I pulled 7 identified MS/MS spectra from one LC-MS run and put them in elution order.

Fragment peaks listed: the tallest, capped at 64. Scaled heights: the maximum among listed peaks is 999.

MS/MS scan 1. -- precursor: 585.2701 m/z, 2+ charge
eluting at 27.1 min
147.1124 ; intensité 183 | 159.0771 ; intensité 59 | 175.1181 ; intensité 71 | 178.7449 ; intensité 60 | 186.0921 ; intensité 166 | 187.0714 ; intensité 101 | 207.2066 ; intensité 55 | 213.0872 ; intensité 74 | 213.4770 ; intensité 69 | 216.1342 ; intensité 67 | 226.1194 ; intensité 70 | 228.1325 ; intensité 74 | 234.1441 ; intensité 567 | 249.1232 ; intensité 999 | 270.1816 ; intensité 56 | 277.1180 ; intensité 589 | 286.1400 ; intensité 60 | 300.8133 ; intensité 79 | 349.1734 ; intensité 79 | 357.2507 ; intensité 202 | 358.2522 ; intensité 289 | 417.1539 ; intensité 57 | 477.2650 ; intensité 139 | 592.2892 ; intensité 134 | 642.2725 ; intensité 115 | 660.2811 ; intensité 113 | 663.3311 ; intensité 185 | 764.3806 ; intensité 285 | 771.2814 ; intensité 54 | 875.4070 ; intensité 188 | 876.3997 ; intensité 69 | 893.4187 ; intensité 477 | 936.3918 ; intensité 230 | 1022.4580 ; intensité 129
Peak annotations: 147.11 -> y1 +K; 234.14 -> y2 +S; 349.17 -> y3 +D; 477.27 -> y4 +K; 592.29 -> y5 +D; 663.33 -> y6 +A; 764.38 -> y7 +T; 893.42 -> y8 +E; 1022.46 -> y9 +E; 277.12 -> b2 +FE; 936.39 -> b8; 216.13 -> y2-H2O; 875.41 -> y8-H2O; 876.40 -> y8-NH3; 249.12 -> a2; 159.08 -> AD-CO internal; 187.07 -> AD internal
Sequence: FEETADKDSK
Confidence in the match: almost certain, 99%
Cleavages seen: 9 of 9
Taxon: Rattus norvegicus
Order not fixed by the main ion series: none

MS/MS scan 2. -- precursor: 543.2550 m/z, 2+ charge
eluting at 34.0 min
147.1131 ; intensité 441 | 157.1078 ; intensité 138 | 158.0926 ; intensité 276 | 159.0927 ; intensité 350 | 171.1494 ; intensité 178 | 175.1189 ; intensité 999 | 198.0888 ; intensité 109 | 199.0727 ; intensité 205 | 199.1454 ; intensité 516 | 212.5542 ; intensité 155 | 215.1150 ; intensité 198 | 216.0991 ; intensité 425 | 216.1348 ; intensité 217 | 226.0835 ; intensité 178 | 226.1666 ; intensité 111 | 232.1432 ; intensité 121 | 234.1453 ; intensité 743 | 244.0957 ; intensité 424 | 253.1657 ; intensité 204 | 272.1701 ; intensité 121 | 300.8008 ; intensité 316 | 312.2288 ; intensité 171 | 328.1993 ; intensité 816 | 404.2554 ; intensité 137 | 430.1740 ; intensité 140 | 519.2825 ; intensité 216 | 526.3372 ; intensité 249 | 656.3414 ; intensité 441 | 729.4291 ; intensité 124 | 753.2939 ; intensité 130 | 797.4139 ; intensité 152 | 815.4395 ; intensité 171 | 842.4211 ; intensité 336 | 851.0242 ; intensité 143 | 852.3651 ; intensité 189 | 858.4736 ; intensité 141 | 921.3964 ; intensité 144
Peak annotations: 147.11 -> y1 +K; 234.15 -> y2 +S; 404.26 -> y4 +AV; 519.28 -> y5 +D; 656.34 -> y6 +H; 842.42 -> y7 +W; 244.10 -> b2 +NE; 430.17 -> b3 +W; 753.29 -> b6 +HDA; 852.37 -> b7 +V; 216.13 -> y2-H2O; 226.08 -> b2-H2O; 921.40 -> b8-H2O; 216.10 -> a2; 159.09 -> immonium W
Sequence: NEWHDAVSK
Confidence in the match: almost certain, 99%
Cleavages seen: 7 of 8
Order not fixed by the main ion series: N1-E2

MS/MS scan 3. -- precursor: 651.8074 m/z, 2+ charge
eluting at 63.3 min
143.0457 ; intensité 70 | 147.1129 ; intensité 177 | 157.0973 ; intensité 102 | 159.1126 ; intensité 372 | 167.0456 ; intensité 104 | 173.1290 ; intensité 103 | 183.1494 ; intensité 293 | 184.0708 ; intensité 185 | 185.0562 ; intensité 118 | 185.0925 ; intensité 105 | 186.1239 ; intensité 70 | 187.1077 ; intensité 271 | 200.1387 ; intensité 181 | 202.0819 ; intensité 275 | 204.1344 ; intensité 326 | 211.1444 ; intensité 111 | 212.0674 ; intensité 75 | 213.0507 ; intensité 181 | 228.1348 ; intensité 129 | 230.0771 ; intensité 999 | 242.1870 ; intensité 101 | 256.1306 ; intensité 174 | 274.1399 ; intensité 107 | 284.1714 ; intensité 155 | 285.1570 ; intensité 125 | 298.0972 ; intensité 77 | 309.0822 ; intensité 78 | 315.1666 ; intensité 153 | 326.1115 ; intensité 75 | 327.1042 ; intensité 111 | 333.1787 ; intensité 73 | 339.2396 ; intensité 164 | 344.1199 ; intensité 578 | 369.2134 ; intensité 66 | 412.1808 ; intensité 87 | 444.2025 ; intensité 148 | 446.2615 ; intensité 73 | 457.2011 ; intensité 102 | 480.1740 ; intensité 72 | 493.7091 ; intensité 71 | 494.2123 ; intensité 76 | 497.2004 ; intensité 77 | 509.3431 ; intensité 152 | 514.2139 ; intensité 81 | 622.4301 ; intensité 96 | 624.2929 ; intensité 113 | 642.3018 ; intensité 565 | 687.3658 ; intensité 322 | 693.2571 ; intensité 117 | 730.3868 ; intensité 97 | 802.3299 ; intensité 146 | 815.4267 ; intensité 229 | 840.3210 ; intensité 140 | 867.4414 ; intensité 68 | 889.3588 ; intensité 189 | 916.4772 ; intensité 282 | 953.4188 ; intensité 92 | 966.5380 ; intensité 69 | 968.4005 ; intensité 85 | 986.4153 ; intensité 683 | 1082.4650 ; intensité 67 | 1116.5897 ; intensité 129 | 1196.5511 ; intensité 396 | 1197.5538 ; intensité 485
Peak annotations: 147.11 -> y1 +K; 204.13 -> y2 +G; 333.18 -> y3 +E; 446.26 -> y4 +L; 730.39 -> y6 +HF; 867.44 -> y7 +H; 186.12 -> y2-H2O; 187.11 -> y2-NH3; 315.17 -> y3-H2O; 693.26 -> b5-NH3; 840.32 -> b6-NH3; 953.42 -> b7-NH3
Sequence: QFC[Carbamidomethyl]HHFLEGK
Confidence in the match: highly likely, 90%
Cleavages seen: 6 of 9
Taxon: Rattus norvegicus
Order not fixed by the main ion series: Q1-C3, H5-F6

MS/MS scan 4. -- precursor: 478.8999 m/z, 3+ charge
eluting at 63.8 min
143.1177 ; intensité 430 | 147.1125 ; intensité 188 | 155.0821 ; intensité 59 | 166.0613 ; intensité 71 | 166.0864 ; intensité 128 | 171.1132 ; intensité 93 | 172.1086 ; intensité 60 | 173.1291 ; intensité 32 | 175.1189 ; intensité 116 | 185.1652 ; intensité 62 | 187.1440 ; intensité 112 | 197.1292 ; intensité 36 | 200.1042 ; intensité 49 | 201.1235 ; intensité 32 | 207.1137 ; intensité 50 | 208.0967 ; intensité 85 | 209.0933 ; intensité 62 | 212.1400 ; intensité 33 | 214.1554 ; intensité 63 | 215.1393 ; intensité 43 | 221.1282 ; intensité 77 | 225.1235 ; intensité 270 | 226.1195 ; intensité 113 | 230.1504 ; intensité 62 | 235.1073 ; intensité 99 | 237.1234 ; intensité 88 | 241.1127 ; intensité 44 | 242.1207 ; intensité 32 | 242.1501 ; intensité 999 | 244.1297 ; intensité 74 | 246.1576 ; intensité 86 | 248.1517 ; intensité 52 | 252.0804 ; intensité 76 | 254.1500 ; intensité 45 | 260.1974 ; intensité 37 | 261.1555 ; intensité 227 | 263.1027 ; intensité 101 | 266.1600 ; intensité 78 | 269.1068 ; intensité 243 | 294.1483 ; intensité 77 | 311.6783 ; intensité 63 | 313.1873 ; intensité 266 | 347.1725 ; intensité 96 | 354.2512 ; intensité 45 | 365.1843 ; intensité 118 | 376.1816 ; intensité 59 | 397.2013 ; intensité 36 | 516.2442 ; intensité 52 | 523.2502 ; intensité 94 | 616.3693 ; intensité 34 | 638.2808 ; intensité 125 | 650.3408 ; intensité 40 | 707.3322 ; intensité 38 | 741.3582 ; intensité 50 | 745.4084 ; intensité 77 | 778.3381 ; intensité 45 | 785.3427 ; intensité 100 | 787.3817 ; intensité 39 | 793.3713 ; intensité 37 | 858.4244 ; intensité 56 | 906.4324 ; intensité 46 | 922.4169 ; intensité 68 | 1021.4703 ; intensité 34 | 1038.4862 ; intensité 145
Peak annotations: 147.11 -> y1 +K; 261.16 -> y2 +N; 376.18 -> y3 +D; 523.25 -> y4 +F; 638.28 -> y5 +D; 785.34 -> y6 +F; 1038.49 -> y9 +PGV; 269.11 -> b2 +MH; 397.20 -> b3 +K; 650.34 -> b6 +PGV; 244.13 -> y2-NH3; 1021.47 -> y9-NH3; 241.11 -> a2; 254.15 -> PGV internal; 516.24 -> PGVFD internal
Sequence: MHKPGVFDFDNK
Confidence in the match: almost certain, 99%
Cleavages seen: 8 of 11
Taxon: Rattus norvegicus
Order not fixed by the main ion series: M1-H2, P4-V6

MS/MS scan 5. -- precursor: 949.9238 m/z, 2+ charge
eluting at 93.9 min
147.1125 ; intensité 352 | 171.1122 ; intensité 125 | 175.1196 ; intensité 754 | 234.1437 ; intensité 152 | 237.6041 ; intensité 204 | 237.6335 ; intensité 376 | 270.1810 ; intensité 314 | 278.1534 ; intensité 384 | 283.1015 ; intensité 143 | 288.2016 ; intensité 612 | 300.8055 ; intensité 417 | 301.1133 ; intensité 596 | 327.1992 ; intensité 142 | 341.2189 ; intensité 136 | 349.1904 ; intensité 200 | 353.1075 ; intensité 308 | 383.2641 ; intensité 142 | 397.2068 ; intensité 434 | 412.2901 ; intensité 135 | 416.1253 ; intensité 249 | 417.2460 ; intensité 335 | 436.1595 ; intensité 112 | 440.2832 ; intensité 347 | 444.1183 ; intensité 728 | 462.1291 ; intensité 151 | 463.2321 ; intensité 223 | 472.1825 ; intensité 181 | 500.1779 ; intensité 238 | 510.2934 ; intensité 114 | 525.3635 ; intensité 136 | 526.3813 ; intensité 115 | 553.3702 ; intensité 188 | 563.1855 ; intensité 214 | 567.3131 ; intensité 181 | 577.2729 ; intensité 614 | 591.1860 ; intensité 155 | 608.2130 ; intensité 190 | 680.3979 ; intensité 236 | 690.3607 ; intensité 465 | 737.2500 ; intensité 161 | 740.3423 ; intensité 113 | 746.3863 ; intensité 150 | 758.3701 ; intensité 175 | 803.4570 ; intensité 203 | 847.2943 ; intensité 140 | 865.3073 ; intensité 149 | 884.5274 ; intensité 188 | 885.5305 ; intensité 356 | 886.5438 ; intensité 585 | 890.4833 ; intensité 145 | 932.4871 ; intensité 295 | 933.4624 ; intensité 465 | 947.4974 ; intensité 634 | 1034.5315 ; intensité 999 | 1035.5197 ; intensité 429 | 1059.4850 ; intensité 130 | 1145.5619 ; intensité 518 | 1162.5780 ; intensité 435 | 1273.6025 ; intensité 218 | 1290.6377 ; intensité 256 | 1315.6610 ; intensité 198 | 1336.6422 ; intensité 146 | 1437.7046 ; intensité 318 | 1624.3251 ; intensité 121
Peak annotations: 147.11 -> y1 +K; 278.15 -> y2 +M; 349.19 -> y3 +A; 463.23 -> y4 +N; 577.27 -> y5 +N; 690.36 -> y6 +L; 803.46 -> y7 +L; 890.48 -> y8 +S; 947.50 -> y9 +G; 1034.53 -> y10 +S; 1162.58 -> y11 +Q; 1290.64 -> y12 +Q; 1437.70 -> y13 +F; 462.13 -> b4; 737.25 -> b6 +FQ; 865.31 -> b7 +Q; 1145.56 -> y11-NH3; 1273.60 -> y12-NH3; 444.12 -> b4-H2O; 591.19 -> b5-H2O; 847.29 -> b7-H2O; 341.22 -> LLN internal
Sequence: EN[Deamidated]GC[Carbamidomethyl]FQQSGSLLNNAMK
Confidence in the match: almost certain, 98%
Cleavages seen: 13 of 16
Order not fixed by the main ion series: E1-C4

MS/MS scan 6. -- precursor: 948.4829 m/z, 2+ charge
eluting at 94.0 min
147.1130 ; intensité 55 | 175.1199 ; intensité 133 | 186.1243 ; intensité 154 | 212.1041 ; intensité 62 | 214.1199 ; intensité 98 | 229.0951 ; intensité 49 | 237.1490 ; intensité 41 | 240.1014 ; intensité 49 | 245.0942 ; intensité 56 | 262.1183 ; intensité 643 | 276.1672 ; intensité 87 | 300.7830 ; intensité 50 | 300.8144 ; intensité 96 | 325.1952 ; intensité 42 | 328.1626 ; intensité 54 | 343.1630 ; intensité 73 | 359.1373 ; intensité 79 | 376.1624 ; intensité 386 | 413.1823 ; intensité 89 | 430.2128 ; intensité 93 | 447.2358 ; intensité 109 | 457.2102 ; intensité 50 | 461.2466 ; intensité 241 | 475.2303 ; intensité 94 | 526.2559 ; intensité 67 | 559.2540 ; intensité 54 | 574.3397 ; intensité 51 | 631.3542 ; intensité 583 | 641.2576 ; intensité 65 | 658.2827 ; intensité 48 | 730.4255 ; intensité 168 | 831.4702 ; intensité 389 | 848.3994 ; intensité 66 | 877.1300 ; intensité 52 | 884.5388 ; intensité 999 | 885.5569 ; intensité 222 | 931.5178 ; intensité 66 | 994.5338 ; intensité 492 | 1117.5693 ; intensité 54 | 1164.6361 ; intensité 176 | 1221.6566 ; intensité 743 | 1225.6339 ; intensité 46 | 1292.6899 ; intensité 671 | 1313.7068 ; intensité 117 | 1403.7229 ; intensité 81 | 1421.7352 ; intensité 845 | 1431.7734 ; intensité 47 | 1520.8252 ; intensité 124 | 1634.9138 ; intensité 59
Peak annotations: 175.12 -> y1 +R; 276.17 -> y2 +T; 461.25 -> y4 +GQ; 574.34 -> y5 +L; 631.35 -> y6 +G; 730.43 -> y7 +V; 831.47 -> y8 +T; 994.53 -> y9 +Y; 1164.64 -> y10 +K[Acetyl]; 1221.66 -> y11 +G; 1292.69 -> y12 +A; 1421.74 -> y13 +E; 1520.83 -> y14 +V; 262.12 -> b2 +FN; 376.16 -> b3 +N; 475.23 -> b4 +V; 1403.72 -> y13-H2O; 245.09 -> b2-NH3; 359.14 -> b3-NH3; 658.28 -> b6-NH3; 447.24 -> a4; 186.12 -> NV-CO internal; 214.12 -> NV internal; 229.10 -> NN internal; 328.16 -> NNV internal; 343.16 -> NVE internal
Sequence: FNNVEAGK[Acetyl]YTVGLGQTR
Confidence in the match: highly likely, 90%
Cleavages seen: 14 of 16
Taxon: Rattus norvegicus
Order not fixed by the main ion series: F1-N2, G14-Q15

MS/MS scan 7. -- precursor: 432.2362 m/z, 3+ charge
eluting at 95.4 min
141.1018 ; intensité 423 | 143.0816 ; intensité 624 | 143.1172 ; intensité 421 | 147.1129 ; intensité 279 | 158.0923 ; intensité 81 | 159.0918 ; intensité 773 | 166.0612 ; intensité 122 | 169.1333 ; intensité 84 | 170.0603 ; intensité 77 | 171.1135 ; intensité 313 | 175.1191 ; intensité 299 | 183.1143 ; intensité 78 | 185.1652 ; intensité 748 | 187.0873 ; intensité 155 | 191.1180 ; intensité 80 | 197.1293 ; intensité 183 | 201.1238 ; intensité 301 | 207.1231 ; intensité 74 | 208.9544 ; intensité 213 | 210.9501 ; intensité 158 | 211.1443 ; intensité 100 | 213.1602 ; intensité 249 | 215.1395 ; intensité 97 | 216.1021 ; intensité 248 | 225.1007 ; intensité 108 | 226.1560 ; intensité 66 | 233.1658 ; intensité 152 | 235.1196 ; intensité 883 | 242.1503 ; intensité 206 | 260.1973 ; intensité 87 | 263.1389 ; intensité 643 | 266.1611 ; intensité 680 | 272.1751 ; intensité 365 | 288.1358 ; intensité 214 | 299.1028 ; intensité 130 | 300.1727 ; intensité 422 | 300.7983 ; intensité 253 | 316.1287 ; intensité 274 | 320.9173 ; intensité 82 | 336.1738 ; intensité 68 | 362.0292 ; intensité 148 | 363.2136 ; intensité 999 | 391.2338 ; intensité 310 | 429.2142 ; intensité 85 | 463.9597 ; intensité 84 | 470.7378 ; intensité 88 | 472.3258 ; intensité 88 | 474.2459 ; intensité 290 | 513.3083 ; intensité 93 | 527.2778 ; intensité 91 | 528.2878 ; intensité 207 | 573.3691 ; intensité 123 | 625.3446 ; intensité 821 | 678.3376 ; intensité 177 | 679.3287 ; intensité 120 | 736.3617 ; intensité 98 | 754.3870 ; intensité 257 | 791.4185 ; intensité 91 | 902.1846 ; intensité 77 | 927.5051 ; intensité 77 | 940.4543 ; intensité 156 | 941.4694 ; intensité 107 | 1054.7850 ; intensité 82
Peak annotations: 263.14 -> y2 +PF; 391.23 -> y3 +K; 528.29 -> y4 +H; 625.34 -> y5 +P; 754.39 -> y6 +E; 470.74 -> y7^2+ +W; 527.28 -> y8^2+ +L; 143.08 -> b2 +AA; 242.15 -> b3 +V; 363.21 -> PHK internal; 429.21 -> LWE internal; 159.09 -> immonium W
Sequence: AAVLWEPHKPF
Confidence in the match: almost certain, 99%
Cleavages seen: 8 of 10
Order not fixed by the main ion series: P10-F11

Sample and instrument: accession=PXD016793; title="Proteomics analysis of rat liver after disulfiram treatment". Species sampled: Rattus norvegicus. The study asks how long-term dietary disulfiram changes the liver proteome in relation to its anti-obesity effects. Male Sprague-Dawley rats were fed standard diet alone or supplemented with a low or high dose of disulfiram for 12 weeks (8 per group). Livers were analysed by label-free proteomics. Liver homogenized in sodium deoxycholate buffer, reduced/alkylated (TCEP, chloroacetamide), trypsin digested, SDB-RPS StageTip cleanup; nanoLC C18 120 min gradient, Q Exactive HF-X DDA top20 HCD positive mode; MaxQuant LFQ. Recorded for this sample: strain: Sprague-Dawley; material: liver; treatment: none (standard diet alone); dose: 0 mg/kg body weight; medium: standard diet; time: 12 weeks. Protein cleavage by trypsin. These are HCD spectra.